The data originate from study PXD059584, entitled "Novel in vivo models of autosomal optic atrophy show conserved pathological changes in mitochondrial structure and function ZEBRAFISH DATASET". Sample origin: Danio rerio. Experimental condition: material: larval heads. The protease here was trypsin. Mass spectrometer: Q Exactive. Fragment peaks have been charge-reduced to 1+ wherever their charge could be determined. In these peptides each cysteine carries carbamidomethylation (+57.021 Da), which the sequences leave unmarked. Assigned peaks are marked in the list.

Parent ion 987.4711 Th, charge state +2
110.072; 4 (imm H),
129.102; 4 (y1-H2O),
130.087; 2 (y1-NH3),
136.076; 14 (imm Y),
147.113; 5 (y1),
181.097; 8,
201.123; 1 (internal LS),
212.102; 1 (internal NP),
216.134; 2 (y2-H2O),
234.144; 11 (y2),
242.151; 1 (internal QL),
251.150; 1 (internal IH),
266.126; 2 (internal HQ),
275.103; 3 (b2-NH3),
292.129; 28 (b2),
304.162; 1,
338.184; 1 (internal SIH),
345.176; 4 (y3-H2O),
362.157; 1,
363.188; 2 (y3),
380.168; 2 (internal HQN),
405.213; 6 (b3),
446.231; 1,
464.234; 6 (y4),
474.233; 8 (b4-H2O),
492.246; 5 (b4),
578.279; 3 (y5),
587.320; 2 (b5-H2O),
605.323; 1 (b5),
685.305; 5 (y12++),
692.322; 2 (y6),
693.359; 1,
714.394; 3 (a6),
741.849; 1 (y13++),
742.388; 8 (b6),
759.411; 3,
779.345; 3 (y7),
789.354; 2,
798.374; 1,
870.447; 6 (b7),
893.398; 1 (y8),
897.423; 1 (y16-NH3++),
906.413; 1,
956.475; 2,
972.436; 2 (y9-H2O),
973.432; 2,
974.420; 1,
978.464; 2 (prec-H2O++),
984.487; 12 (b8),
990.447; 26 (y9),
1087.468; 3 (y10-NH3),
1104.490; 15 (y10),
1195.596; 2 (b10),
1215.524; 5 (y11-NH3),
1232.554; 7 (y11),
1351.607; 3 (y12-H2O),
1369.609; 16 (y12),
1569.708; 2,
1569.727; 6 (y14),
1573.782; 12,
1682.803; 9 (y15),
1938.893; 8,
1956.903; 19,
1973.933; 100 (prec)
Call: YQLSIHQNPNSNNTESK
Confidence: 0.99
Formula: C82H128N26O31; Theoretical neutral mass: 1972.9239 Da; Error: +1.9 ppm; Bond coverage: 15 of 16; Species: Danio rerio; Order taken from the database: Y1-Q2